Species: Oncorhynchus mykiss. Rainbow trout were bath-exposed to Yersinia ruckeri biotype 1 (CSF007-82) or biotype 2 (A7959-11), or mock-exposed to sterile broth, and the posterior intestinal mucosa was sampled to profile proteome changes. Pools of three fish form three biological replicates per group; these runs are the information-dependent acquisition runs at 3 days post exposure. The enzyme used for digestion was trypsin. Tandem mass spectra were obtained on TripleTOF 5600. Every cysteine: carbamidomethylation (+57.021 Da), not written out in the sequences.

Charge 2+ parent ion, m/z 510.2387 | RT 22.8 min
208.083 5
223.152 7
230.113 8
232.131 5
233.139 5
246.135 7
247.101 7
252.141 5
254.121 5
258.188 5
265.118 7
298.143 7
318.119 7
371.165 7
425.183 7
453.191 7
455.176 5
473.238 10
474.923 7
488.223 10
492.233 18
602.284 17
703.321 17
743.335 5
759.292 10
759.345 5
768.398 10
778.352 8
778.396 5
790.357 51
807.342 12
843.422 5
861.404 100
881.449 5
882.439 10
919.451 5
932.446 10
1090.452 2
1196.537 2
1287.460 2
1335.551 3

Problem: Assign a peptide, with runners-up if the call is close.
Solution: SAASTEYYK
Assignment confidence: very strong, 99%

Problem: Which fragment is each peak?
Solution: 230.11: b_3+, 473.24: y_3+, 602.28: y_4+, 703.32: y_5+, 790.36: y_6+, 861.40: y_7+, 932.45: y_8+

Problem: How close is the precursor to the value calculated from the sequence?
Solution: Error in ppm: +2.1 (calculated m/z 510.2376).

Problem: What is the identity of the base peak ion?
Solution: m/z 861.404 is due to y_7+, that is, the last 7 residues (ASTEYYK), charge 1+.